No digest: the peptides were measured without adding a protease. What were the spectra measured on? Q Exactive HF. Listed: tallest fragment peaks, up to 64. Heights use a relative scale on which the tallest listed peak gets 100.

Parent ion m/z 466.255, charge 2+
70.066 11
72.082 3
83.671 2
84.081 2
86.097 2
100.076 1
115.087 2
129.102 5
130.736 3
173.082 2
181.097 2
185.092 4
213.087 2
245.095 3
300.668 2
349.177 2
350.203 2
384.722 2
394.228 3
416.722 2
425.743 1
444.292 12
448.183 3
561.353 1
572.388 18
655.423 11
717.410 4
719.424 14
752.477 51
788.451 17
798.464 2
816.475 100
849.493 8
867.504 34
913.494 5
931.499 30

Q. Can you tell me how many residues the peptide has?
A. Residues: 8.

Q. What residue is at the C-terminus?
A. Valine, i.e. V.

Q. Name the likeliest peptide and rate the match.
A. DPM(+15.99)KARVV
Match probability: 99%
Other candidates: none

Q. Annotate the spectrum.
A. 70.066: immonium P | 72.082: immonium V | 84.081: immonium K-NH3 | 100.076: y1-H2O | 185.092: a2 | 213.087: b2 | 245.095: int PM(+15.99) | 349.177: b6-H2O++ | 444.292: y4 | 572.388: y5 | 655.423: y6-CH4SO | 719.424: y6 | 752.477: y7-CH4SO | 816.475: y7 | 931.499: precursor